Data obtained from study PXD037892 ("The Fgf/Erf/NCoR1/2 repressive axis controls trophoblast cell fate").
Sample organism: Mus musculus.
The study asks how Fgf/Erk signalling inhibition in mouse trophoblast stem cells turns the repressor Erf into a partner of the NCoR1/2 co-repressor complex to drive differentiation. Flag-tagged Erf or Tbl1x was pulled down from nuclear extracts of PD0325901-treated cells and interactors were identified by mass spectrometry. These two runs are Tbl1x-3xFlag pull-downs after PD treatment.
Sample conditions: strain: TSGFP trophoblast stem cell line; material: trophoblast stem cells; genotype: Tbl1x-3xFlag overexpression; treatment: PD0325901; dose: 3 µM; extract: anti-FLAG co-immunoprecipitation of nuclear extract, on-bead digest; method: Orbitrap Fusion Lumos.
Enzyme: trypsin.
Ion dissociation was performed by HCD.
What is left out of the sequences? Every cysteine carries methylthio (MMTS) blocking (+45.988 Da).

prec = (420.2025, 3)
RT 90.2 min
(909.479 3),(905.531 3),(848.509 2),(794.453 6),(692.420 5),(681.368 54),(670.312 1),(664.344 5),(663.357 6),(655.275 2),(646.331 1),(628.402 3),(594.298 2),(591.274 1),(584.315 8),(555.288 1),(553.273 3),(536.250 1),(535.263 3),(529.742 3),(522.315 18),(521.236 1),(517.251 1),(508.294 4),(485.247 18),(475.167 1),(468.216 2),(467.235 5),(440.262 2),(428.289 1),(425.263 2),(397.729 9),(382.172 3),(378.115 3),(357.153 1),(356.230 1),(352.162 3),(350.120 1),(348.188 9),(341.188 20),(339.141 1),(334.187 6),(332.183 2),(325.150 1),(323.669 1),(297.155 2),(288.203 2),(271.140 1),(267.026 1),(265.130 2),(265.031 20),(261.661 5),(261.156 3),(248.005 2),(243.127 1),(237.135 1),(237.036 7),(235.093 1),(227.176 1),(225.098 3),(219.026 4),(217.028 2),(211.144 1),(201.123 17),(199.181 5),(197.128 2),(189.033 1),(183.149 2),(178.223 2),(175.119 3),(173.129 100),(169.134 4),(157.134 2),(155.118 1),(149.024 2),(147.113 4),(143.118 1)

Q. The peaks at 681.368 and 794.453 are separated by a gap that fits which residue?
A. The residue matching the gap of 113.085 is leucine or isoleucine (L/I), residue mass 113.084.

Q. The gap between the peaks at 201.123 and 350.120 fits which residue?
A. Gap 148.997: cysteine (C) with methylthio (MMTS) blocking, residue mass 148.997.

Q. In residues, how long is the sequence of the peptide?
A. It has 11 residues.

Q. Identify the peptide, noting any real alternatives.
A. SICDLPVHSNK, probability 99%

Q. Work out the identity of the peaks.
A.
y1 147.113
internal-PV-CO 169.134
a2 173.129
internal-LP-CO 183.149
internal-PV 197.128
b2 201.123
internal-LP 211.144
internal-HS 225.098
internal-CD-CO 237.036
internal-VH 237.135
y4(2+) 243.127
y2 261.156
internal-CD 265.031
y6-H2O(2+) 332.183
internal-PVH 334.187
internal-HSN 339.141
y6(2+) 341.188
y3 348.188
b3 350.120
internal-ICD 378.115
y7(2+) 397.729
y4-H2O 467.235
y4-NH3 468.216
internal-CDLP 475.167
y4 485.247
y9(2+) 529.742
internal-PVHSN 535.263
y5 584.315
y6-H2O 663.357
y6-NH3 664.344
y6 681.368
y7 794.453
y8 909.479

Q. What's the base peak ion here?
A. The ion a2 gives the peak at m/z 173.129; it corresponds to the first 2 residues (SI), charge 1+, minus CO.

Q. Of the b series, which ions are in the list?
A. b2 and b3.

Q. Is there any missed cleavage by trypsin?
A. Zero missed sites.